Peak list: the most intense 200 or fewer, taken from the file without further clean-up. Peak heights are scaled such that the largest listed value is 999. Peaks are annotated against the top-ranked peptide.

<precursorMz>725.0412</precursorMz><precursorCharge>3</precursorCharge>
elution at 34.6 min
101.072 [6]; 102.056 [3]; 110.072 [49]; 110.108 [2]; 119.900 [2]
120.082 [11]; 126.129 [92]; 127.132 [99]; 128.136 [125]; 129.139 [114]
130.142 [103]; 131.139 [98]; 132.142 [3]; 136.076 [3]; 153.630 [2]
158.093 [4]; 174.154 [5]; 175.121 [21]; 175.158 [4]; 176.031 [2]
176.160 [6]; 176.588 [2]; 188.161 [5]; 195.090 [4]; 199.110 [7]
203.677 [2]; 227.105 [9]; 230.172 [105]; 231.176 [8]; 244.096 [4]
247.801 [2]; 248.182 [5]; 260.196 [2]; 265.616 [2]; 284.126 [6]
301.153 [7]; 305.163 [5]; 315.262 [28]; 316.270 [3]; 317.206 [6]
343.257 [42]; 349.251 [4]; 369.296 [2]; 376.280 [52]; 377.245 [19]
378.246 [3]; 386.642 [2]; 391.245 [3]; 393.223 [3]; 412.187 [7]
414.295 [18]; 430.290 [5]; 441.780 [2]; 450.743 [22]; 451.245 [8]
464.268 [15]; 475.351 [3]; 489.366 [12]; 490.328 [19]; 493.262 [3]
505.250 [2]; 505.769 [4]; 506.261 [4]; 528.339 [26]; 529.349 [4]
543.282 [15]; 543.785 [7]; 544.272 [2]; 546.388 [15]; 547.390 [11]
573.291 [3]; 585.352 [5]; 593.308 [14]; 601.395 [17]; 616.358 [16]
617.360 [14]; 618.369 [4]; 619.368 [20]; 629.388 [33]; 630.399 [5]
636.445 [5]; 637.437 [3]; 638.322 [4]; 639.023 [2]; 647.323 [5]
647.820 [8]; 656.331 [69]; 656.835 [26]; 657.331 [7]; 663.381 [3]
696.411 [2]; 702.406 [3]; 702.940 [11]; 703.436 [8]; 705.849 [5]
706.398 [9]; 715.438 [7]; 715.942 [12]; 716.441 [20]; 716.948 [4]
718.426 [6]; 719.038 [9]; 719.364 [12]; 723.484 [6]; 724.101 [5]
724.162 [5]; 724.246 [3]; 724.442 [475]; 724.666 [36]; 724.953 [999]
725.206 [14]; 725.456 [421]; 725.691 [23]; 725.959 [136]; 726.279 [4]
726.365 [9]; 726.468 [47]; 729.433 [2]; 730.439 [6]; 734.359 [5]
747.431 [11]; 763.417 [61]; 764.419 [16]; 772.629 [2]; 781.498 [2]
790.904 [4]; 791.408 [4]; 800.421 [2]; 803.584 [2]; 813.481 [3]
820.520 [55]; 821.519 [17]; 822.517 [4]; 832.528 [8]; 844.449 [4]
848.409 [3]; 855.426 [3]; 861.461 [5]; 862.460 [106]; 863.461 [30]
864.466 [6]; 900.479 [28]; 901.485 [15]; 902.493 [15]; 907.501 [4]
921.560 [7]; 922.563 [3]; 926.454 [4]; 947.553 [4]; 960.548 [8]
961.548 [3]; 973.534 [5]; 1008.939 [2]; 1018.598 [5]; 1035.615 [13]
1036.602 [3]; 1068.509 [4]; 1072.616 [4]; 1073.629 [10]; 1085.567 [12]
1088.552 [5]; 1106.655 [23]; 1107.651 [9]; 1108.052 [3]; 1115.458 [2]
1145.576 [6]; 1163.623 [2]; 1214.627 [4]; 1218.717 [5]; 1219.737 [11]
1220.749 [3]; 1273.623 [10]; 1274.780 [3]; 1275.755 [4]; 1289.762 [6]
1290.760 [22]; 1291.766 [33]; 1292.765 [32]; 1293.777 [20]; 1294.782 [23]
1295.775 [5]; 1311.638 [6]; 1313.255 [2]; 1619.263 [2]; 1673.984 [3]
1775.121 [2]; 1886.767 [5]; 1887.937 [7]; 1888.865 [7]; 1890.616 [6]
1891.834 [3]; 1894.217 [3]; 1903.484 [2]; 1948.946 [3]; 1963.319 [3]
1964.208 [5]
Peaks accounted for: 175.12 [y1], 393.22 [y3], 464.27 [y4], 593.31 [y5], 706.40 [y6], 763.42 [y7], 900.48 [y8], 450.74 [y8²⁺], 1085.57 [y10], 543.28 [y10²⁺], 1311.64 [y12], 656.33 [y12²⁺], 377.25 [b1], 490.33 [b2], 619.37 [b3], 747.43 [b4], 862.46 [b5], 1088.55 [b7], 1145.58 [b8], 1273.62 [b9], 705.85 [b10²⁺], 734.36 [b11²⁺], 790.90 [b12²⁺], 855.43 [b13²⁺], 926.45 [b15²⁺], 158.09 [y1-NH3], 305.16 [y2-NH3], 505.77 [y9-H2O²⁺], 506.26 [y9-NH3²⁺], 1068.51 [y10-NH3], 647.32 [y12-H2O²⁺], 647.82 [y12-NH3²⁺], 729.43 [b4-H2O], 844.45 [b5-H2O], 349.25 [a1], 719.04 [prec-H2O³⁺], 195.09 [int. HG], 199.11 [int. PE-CO], 227.11 [int. PE], 244.10 [int. QD], 284.13 [int. PEG], 412.19 [int. PEGQ], 101.07 [imm(Q)], 102.06 [imm(E)], 110.07 [imm(H)], 120.08 [imm(F)], 230.17 [whole tag], 126.13 [reporter ion], 127.13 [reporter ion], 128.14 [reporter ion], 129.14 [reporter ion], 130.14 [reporter ion], 131.14 [reporter ion], 132.14 [reporter ion 13C], 231.18 [whole tag 13C], 378.25 [b1 13C], 451.25 [y8²⁺ 13C], 543.79 [y10²⁺ 13C], 656.84 [y12²⁺ 13C], 657.33 [y12²⁺ 13C2], 764.42 [y7 13C], 791.41 [b12²⁺ 13C], 863.46 [b5 13C], 864.47 [b5 13C2], 901.49 [y8 13C], 902.49 [y8 13C2]
Match: (+229.16)-FIEQDPEGQHGLEAAFR
Confidence: 99%
Other possibilities: n/a
Modified residues: a TMT 6/10/11-plex tag on the N-terminus; Precursor error: +9.9 ppm; Backbone bonds with an ion: 15 of 16; Measured neutral mass: 2172.102 Da; Stretches of unproven order: P6-E7

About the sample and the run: Enzyme used for proteolysis: trypsin. MS2 fragmentation method: HCD.